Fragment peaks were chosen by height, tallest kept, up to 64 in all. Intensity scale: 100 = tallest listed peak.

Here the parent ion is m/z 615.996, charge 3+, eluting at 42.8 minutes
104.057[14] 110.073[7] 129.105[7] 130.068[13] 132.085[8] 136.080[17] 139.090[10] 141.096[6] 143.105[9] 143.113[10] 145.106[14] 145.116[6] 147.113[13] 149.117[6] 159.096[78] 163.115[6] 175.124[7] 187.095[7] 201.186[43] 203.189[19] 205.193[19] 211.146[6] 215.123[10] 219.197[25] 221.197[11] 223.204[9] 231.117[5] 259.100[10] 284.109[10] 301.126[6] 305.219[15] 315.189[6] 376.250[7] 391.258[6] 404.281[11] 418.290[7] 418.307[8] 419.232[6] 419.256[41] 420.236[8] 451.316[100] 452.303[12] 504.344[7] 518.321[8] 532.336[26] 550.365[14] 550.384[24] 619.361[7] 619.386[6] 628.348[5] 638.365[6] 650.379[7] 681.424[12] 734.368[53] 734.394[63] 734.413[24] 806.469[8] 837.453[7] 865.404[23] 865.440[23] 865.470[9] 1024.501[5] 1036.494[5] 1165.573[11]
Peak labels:
y1 451.316
y2 550.384
y3 681.424
b1 419.256
b2 532.336
b3 619.361
b4 734.394
b5 865.440
b7 1165.573
a1 391.258
a2 504.344
Peptide candidates:
1. [iTRAQ8plex]-NISDMWNMVK[iTRAQ8plex], 0.99
Monoisotopic mass: 1844.9738 Da
Intensity explained: 32%
Cleavages seen: 8 of 9
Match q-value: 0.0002
Organism: Felis catus
Precursor neutral mass: 1844.966 Da
Order taken from the database: W6-N7

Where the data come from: This sample is of Felis catus origin. Sample conditions: time: 7 days post-infection. The digesting enzyme was trypsin. MS instrument: TripleTOF 5600.